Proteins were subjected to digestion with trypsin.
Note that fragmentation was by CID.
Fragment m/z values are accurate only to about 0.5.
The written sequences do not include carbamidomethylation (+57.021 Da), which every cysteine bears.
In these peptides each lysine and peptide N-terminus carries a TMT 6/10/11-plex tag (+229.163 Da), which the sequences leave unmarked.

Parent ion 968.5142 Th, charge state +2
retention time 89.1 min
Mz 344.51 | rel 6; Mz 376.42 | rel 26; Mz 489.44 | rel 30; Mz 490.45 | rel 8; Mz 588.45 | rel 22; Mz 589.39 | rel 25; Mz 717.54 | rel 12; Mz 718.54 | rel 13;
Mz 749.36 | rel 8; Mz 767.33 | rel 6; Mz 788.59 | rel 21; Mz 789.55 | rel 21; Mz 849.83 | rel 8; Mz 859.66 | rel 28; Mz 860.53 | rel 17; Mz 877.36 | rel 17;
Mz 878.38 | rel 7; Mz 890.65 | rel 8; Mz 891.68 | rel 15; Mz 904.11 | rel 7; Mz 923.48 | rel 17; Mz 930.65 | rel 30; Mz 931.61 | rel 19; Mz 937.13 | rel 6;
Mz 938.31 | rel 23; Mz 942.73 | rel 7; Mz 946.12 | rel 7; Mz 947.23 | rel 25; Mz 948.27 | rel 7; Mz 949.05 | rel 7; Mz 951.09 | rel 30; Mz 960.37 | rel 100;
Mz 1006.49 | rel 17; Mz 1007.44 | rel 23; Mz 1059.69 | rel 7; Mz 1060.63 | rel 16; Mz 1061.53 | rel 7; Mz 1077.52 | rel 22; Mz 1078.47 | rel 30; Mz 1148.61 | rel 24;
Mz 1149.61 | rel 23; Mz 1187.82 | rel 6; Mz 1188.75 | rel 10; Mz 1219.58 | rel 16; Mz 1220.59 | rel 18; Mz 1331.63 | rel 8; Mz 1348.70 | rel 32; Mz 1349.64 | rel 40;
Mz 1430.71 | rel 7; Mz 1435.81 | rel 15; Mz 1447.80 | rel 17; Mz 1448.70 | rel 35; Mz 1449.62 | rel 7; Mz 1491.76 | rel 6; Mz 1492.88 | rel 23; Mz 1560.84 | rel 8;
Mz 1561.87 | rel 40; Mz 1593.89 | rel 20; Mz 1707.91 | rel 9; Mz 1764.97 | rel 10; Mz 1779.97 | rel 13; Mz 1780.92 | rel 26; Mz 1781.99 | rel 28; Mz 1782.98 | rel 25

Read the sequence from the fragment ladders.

The precursor ion at m/z 968.5142 carries charge 2+, so its neutral mass is 1935.014 Da.

Here is the y series, read from the C-terminus and starting from water plus a proton (19.018):
y1 376.42: +357.40 = K(+229.16)
y2 489.44: +113.02 = L/I
y3 588.45: +99.01 = V
y4 717.54: +129.09 = E
y5 788.59: +71.05 = A
y6 859.66: +71.07 = A
y7 930.65: +70.99 = A
y8 1059.69: +129.04 = E
y9 1187.82: +128.13 = Q
y(n) 1491.76: +303.94 = a stretch of undetermined residues
Last y ion to MH+: 444.26 = maybe N + T, or Q + S, after taking off the terminal +229.16; order not shown

b ladder from the N-terminus, baseline proton = 1.007:
b(n) 589.39: +588.38 = a stretch of undetermined residues
b(n) 749.36: +159.97 = C(+57.02)
b(n) 877.36: +128.00 = Q
b(n) 1006.49: +129.13 = E
b(n) 1077.52: +71.03 = A
b(n) 1148.61: +71.09 = A
b(n) 1219.58: +70.97 = A
b(n) 1348.70: +129.12 = E
b(n) 1447.80: +99.10 = V
b(n) 1560.84: +113.04 = L/I
From the final b ion to the full peptide (MH+, water subtracted): 357.17 = K(+229.16)

Between the cleavages of b 589.39 and y 1491.76, by the precursor mass: 144.12 = maybe G + S; order not shown

Result: <gap 444.26><gap 144.12>CQEAAAEVLK, incomplete where a mass is shown. L stands for leucine or isoleucine, which have the same mass.

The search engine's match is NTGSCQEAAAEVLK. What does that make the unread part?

The gap of 444.26 is (+229.16)-NT, calculated 444.254.
The gap of 144.12 is GS, calculated 144.053.
Total: 1935.014 Da calculated, 1935.014 Da from the precursor.

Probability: 99%
Peak identities:
* 376.42 = y1
* 489.44 = y2
* 588.45 = y3
* 717.54 = y4
* 788.59 = y5
* 859.66 = y6
* 930.65 = y7
* 1059.69 = y8
* 1187.82 = y9
* 1491.76 = y12
* 589.39 = b4
* 749.36 = b5
* 877.36 = b6
* 1006.49 = b7
* 1077.52 = b8
* 1148.61 = b9
* 1219.58 = b10
* 1348.70 = b11
* 1447.80 = b12
* 1560.84 = b13
* 1060.63 = b8-NH3
* 1331.63 = b11-NH3
* 1430.71 = b12-NH3
* 490.45 = y2 M+1
* 878.38 = b6 M+1
* 931.61 = y7 M+1
* 1061.53 = b8-NH3 M+1